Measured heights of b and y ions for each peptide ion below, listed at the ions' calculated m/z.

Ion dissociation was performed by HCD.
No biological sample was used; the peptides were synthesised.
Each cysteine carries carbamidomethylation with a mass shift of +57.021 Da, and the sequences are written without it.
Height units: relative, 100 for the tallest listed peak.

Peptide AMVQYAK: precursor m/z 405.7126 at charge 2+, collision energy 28
m/z 147.113, Int. 8 <y1>
m/z 203.085, Int. 30 <b2>
m/z 218.150, Int. 7 <y2>
m/z 302.153, Int. 1 <b3>
m/z 304.674, Int. 5 <y5^2>
m/z 370.194, Int. 5 <y6^2>
m/z 381.213, Int. 25 <y3>
m/z 509.272, Int. 26 <y4>
m/z 593.275, Int. 1 <b5>
m/z 608.340, Int. 100 <y5>
m/z 739.381, Int. 17 <y6>

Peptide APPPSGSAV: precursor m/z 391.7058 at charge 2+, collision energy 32
m/z 118.086, Int. 100 <y1>
m/z 169.097, Int. 45 <b2>
m/z 189.123, Int. 24 <y2>
m/z 266.150, Int. 14 <b3>
m/z 363.203, Int. 4 <b4>
m/z 450.235, Int. 5 <b5>
m/z 507.256, Int. 13 <b6>
m/z 517.262, Int. 8 <y6>
m/z 594.288, Int. 27 <b7>
m/z 614.314, Int. 25 <y7>
m/z 665.325, Int. 23 <b8>

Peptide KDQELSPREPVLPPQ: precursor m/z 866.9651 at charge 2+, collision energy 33
m/z 147.076, Int. 8 <y1>
m/z 244.129, Int. 41 <y2>
m/z 341.182, Int. 100 <y3>
m/z 372.188, Int. 1 <b3>
m/z 454.266, Int. 2 <y4>
m/z 501.230, Int. 1 <b4>
m/z 542.275, Int. 3 <b9^2>
m/z 590.801, Int. 3 <b10^2>
m/z 614.314, Int. 1 <b5>
m/z 640.336, Int. 4 <b11^2>
m/z 696.878, Int. 5 <b12^2>
m/z 701.346, Int. 1 <b6>
m/z 745.404, Int. 8 <y13^2>
m/z 779.430, Int. 2 <y7>
m/z 793.930, Int. 1 <b14^2>
m/z 798.399, Int. 1 <b7>
m/z 954.500, Int. 1 <b8>
m/z 1032.584, Int. 4 <y9>
m/z 1083.543, Int. 2 <b9>
m/z 1119.616, Int. 3 <y10>
m/z 1232.700, Int. 2 <y11>
m/z 1279.664, Int. 4 <b11>
m/z 1361.742, Int. 1 <y12>
m/z 1392.748, Int. 20 <b12>